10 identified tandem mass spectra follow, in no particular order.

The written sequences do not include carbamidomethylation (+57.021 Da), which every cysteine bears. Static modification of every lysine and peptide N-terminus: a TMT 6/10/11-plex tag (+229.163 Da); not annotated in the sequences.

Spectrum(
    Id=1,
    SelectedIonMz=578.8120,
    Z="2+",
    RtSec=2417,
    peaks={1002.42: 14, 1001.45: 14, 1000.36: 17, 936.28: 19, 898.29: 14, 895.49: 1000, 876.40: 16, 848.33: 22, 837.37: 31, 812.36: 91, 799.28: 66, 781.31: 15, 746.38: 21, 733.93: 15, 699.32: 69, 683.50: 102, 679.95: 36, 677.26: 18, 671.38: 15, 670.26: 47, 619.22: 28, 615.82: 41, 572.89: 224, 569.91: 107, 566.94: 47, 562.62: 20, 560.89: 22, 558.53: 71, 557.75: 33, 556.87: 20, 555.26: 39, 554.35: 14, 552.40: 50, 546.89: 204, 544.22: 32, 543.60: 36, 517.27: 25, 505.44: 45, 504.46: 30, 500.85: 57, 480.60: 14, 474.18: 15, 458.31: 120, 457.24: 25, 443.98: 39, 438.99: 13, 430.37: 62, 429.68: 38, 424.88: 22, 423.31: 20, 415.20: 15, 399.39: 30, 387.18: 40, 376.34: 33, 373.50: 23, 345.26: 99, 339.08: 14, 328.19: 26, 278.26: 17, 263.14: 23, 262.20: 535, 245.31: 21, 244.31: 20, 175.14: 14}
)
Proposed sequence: DLPQPDSR (confidence 99%)
Calculated mass: 1155.6087 Da
Explained intensity: 56%
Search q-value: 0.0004
Source protein: YLP motif-containing protein 1 (Ylpm1, D3YWX2)
Precursor neutral mass: 1155.609 Da
Peak annotations:
895.49,b6
262.20,y2
458.31,b2
569.91,prec-18^2+
683.50,b4
345.26,b1
812.36,y7
699.32,y6
430.37,a2
555.26,b3
457.24,y4-17
175.14,y1

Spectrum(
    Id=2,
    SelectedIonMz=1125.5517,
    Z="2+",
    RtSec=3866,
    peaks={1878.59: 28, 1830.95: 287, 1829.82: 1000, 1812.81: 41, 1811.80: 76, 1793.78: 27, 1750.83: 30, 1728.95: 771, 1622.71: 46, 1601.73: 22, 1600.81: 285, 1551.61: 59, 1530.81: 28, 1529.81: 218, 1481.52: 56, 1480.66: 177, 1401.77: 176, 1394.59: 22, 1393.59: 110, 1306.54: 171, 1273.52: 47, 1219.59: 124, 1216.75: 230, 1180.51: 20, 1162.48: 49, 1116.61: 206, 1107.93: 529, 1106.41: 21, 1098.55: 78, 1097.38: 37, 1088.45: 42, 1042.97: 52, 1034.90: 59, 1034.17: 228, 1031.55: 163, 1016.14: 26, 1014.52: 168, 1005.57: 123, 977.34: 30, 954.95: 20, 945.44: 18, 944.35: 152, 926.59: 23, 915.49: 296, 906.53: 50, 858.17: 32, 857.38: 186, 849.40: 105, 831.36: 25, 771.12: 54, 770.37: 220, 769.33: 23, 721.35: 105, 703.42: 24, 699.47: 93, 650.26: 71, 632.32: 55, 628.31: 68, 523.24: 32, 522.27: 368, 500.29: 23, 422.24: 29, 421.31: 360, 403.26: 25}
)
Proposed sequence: AAQQAASSSGQGQQAQTPTGF (confidence 99%)
Calculated mass: 2249.0875 Da
Explained intensity: 79%
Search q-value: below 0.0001
Precursor neutral mass: 2249.089 Da
Peak annotations:
1829.82,b17
1728.95,b16
522.27,y5
421.31,y4
1830.95,b17 iso1
1600.81,b15
1216.75,b11
770.37,b6
1529.81,b14
1116.61,prec-18^2+
857.38,b7
1480.66,y15
1401.77,b13
1306.54,y13
1014.52,b9-17
1031.55,b9
944.35,b8
1219.59,y12
1393.59,y14
721.35,y7
849.40,y8
699.47,b5
1811.80,b17-18
650.26,y6
628.31,b4
1551.61,y16
1481.52,y15 iso1
632.32,y6-18
1162.48,y11
1273.52,b12
1622.71,y17
1088.45,b10
523.24,y5 iso1
1750.83,y18
977.34,y9
422.24,y4 iso1
1530.81,b14 iso1
831.36,y8-18
403.26,y4-18
703.42,y7-18
926.59,b8-18
500.29,b3
1394.59,y14 iso1
1601.73,b15 iso1
945.44,b8 iso1

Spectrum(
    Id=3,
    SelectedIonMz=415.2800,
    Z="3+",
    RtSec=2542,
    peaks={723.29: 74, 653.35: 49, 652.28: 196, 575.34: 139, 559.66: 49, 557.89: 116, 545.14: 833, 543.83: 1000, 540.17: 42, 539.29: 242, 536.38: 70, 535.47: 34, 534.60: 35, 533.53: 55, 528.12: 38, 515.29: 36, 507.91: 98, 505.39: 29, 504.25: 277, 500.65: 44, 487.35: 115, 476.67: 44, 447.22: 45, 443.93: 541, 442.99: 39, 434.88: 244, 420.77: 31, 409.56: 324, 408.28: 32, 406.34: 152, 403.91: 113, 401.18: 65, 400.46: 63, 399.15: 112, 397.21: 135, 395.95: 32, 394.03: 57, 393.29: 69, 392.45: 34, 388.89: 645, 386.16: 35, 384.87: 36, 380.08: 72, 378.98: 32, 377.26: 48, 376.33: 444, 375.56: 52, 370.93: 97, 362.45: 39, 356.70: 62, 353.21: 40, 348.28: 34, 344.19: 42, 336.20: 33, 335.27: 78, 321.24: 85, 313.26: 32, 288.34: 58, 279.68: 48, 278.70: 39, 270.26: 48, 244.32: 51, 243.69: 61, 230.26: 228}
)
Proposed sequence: RLGLAQK (confidence 98%)
Calculated mass: 1242.8178 Da
Explained intensity: 25%
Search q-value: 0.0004
Precursor neutral mass: 1242.818 Da
Peak annotations:
376.33,y1
409.56,prec-18^3+
504.25,y2
434.88,b6^2+
539.29,b3-17
575.34,y3
487.35,y2-17
370.93,b5^2+
377.26,y1 iso1
540.17,b3-17 iso1
386.16,b1
505.39,y2 iso1

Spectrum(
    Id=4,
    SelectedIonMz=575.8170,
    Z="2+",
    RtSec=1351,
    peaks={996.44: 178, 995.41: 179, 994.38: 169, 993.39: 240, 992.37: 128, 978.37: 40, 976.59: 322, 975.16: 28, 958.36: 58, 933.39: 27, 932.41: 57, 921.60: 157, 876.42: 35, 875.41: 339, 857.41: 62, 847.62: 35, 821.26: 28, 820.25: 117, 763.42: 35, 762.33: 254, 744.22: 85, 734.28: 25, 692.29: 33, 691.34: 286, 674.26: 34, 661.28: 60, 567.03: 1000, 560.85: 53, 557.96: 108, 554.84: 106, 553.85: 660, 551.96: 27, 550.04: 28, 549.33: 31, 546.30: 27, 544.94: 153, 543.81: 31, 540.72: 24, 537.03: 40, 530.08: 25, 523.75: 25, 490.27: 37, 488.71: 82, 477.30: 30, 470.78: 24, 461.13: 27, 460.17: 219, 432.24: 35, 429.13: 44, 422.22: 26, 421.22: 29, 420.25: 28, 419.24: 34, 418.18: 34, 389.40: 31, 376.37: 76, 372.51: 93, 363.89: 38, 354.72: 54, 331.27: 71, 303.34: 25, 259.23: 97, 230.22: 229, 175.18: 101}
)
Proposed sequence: TENSTLTR (confidence 99%)
Calculated mass: 1149.6193 Da
Explained intensity: 50%
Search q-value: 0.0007
Source protein: Kinectin (Ktn1, Q61595)
Precursor neutral mass: 1149.619 Da
Peak annotations:
567.03,prec-18^2+
875.41,b6
976.59,b7
691.34,y6
762.33,b5
460.17,b2
820.25,y7
175.18,y1
259.23,y2-17
744.22,b5-18
331.27,b1
857.41,b6-18
661.28,b4
958.36,b7-18
490.27,y4
763.42,b5 iso1
432.24,a2
876.42,b6 iso1
674.26,y6-17
692.29,y6 iso1
389.40,y3
821.26,y7 iso1
461.13,b2 iso1
546.30,a3

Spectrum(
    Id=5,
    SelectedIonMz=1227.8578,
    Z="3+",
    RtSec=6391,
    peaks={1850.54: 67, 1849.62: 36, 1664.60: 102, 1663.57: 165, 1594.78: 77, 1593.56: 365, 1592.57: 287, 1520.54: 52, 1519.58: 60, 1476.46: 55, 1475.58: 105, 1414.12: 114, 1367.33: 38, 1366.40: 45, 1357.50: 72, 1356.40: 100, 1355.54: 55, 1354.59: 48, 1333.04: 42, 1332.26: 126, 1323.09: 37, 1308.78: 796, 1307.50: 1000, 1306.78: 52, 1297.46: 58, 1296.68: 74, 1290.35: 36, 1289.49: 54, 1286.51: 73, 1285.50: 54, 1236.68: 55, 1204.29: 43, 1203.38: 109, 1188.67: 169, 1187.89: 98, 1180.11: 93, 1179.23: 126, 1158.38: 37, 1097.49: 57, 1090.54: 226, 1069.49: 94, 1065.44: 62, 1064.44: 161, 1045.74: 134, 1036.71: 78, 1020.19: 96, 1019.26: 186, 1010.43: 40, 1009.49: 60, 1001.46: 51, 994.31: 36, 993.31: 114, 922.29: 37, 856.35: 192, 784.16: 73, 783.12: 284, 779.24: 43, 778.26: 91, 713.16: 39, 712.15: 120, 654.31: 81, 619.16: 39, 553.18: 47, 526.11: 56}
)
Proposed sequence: YCPQGSAADGAPAGDGQGEAPEYLAYCQEEAGY (confidence 99%)
Calculated mass: 3680.5511 Da
Explained intensity: 50%
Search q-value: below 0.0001
Source protein: Calponin-2 (Cnn2, Q08093)
Precursor neutral mass: 3680.552 Da
Peak annotations:
1307.50,b11
1592.57,y13
856.35,y7
1019.26,y8
1663.57,y14
1064.44,b8
1045.74,b20^2+
1332.26,b25^2+
993.31,b7
1414.12,b26^2+
1203.38,y10
1475.58,b13
1664.60,y14 iso1
1020.19,y8 iso1
778.26,b4
654.31,b11^2+
1296.68,b24^2+
1065.44,b8 iso1
1476.46,b13 iso1
1289.49,b11-18
553.18,b2
1366.40,y11
1204.29,y10 iso1
779.24,b4 iso1
1367.33,y11 iso1
1323.09,b25-18^2+
1158.38,b22^2+
922.29,b6
994.31,b7 iso1
1849.62,y16
1290.35,b11-18 iso1

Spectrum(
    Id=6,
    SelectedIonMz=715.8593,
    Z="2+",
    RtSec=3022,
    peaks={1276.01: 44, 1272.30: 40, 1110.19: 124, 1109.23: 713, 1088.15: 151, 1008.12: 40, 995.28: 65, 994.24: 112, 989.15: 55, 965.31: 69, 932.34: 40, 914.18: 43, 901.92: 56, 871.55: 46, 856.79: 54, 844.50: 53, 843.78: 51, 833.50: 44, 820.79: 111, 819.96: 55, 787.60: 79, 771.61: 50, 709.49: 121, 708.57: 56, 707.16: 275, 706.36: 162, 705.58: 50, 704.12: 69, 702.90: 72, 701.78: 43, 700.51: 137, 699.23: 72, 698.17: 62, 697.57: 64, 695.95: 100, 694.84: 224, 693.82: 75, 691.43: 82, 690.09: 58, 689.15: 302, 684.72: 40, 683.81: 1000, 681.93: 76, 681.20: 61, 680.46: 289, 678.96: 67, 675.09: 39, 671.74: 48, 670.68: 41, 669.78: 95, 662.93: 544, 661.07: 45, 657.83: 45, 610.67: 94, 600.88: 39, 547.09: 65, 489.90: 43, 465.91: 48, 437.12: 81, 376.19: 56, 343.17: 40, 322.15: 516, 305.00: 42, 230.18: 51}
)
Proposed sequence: LGTTNYDDFR (confidence 90%)
Calculated mass: 1429.7040 Da
Explained intensity: 27%
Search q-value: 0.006
Source protein: Stonin-2 (Ston2, Q8BZ60)
Precursor neutral mass: 1429.704 Da
Peak annotations:
1109.23,b8
322.15,y2
706.36,prec-18^2+
1088.15,y9
1110.19,b8 iso1
994.24,b7
437.12,y3
699.23,b5-17
995.28,b7 iso1
305.00,y2-17
343.17,b1

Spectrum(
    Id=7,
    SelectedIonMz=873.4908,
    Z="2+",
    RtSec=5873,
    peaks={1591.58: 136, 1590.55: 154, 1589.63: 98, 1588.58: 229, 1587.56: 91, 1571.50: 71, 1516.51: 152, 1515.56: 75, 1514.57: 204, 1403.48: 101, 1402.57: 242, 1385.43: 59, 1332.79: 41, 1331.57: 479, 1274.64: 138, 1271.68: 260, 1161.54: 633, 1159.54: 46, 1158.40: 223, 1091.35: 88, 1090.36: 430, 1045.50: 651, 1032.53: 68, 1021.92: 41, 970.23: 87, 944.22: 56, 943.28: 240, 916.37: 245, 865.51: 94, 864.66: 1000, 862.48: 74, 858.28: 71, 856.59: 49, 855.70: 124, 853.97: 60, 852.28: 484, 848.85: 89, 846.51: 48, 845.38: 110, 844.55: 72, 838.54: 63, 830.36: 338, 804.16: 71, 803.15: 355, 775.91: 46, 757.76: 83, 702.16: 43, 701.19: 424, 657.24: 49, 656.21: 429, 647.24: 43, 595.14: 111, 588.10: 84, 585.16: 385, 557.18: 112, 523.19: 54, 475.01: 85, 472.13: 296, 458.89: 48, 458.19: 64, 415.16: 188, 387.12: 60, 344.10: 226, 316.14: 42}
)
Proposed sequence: NAGLAFIELINEGR (confidence 99%)
Calculated mass: 1744.9675 Da
Explained intensity: 75%
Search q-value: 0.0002
Source protein: Neurobeachin (Nbea, Q9EPN1)
Precursor neutral mass: 1744.967 Da
Peak annotations:
864.66,prec-18^2+
1045.50,b8
1161.54,y10
1331.57,y12
1090.36,y9
656.21,b5
701.19,y6
585.16,b4
803.15,b6
830.36,y7
472.13,b3
1271.68,b10
916.37,b7
1402.57,y13
943.28,y8
344.10,b1
1158.40,b9
1514.57,b12
415.16,b2
1274.64,y11
557.18,a4
1403.48,y13 iso1
1091.35,y9 iso1
475.01,y4
588.10,y5
1515.56,b12 iso1
1571.50,b13
804.16,b6 iso1
458.19,y4-17
387.12,a2
944.22,y8 iso1
657.24,b5 iso1
1159.54,b9 iso1
702.16,y6 iso1
316.14,a1

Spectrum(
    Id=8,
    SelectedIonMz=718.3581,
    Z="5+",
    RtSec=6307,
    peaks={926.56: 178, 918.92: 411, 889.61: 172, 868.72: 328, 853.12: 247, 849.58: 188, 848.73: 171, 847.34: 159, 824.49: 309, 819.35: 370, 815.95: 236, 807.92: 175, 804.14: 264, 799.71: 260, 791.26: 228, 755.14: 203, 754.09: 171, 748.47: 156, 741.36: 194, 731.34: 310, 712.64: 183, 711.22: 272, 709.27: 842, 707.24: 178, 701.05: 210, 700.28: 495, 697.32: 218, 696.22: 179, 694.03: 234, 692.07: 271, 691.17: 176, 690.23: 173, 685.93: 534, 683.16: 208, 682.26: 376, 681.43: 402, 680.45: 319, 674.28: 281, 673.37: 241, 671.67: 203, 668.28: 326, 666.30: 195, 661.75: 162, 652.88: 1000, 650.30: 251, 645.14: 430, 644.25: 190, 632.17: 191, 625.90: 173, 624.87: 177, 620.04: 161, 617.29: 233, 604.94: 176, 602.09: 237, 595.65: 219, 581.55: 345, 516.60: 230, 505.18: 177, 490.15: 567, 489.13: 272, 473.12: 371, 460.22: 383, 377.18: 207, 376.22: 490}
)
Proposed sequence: VLTCTDLEQGPNFFLDFENAQPTESEK (confidence 90%)
Calculated mass: 3586.7543 Da
Explained intensity: 6%
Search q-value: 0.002
Source protein: CYFIP-related Rac1 interactor B (Cyrib, Q921M7)
Precursor neutral mass: 3586.754 Da
Peak annotations:
376.22,y1
853.12,b13^2+
926.56,b14^2+
505.18,y2

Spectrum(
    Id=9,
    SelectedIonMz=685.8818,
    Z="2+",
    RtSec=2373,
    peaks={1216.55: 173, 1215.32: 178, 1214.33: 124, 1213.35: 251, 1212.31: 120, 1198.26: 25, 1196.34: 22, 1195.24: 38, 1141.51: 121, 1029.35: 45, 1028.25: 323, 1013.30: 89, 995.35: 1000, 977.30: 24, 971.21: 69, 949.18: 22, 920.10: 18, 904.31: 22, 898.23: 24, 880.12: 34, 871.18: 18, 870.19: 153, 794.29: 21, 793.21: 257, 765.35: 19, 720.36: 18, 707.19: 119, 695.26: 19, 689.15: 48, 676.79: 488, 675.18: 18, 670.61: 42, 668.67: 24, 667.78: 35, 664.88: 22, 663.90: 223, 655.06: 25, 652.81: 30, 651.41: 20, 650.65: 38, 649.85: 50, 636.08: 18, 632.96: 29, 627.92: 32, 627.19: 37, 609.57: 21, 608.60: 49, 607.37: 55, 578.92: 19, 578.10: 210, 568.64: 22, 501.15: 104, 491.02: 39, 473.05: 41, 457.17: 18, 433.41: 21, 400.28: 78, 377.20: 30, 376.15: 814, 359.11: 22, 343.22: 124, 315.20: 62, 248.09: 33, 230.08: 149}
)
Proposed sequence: LGTYESDK (confidence 99%)
Calculated mass: 1369.7495 Da
Explained intensity: 68%
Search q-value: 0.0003
Source protein: WD repeat and FYVE domain-containing protein 3 (Wdfy3, Q6VNB8)
Precursor neutral mass: 1369.749 Da
Peak annotations:
995.35,b7
376.15,y1
676.79,prec-18^2+
1028.25,y7
793.21,b5
663.90,b4
578.10,y3
870.19,y5
343.22,b1
707.19,y4
501.15,b3
400.28,b2
971.21,y6
315.20,a1
689.15,y4-18
1029.35,y7 iso1
491.02,y2
880.12,b6
377.20,y1 iso1
977.30,b7-18
359.11,y1-17
664.88,b4 iso1
794.29,b5 iso1
578.92,y3 iso1
871.18,y5 iso1

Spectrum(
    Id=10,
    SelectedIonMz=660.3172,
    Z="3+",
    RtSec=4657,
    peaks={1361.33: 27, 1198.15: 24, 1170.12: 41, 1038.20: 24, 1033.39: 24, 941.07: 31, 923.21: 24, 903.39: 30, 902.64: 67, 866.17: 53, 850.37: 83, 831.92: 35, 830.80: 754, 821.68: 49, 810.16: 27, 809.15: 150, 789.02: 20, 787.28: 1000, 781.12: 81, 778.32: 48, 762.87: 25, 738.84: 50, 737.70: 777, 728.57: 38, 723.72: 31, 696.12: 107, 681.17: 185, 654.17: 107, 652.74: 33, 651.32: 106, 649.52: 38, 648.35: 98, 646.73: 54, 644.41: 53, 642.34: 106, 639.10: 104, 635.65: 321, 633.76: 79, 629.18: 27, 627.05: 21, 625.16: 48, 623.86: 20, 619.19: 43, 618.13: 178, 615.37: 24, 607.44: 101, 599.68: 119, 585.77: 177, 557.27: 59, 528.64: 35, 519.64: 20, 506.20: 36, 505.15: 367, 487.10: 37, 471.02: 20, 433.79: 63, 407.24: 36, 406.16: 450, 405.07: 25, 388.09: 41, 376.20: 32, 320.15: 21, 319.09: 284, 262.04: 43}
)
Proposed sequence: SESYIGGDCYIVSGSR (confidence 99%)
Calculated mass: 1977.9305 Da
Explained intensity: 76%
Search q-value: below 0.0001
Source protein: Neurobeachin (Nbea, Q9EPN1)
Precursor neutral mass: 1977.930 Da
Peak annotations:
787.28,b12^2+
737.70,b11^2+
830.80,b13^2+
406.16,y4
505.15,y5
319.09,y3
681.17,b10^2+
618.13,y6
585.77,y11^2+
809.15,b5
599.68,b9^2+
696.12,b4
654.17,prec-18^3+
642.34,y12^2+
850.37,b14-18^2+
781.12,y7
557.27,y10^2+
866.17,b6
778.32,b12-18^2+
619.19,y6 iso1
262.04,y2
388.09,y4-18
487.10,y5-18
506.20,y5 iso1
407.24,y4 iso1
528.64,y9^2+
723.72,y13^2+
810.16,b5 iso1
1361.33,b10
1198.15,b9
471.02,y8^2+

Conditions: Organism: Mus musculus. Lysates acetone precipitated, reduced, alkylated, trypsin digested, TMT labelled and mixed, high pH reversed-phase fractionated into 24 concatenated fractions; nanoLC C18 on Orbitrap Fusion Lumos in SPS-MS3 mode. The proteins were cleaved with trypsin. Fragmentation | CID. Fragment tolerance: 0.5 m/z.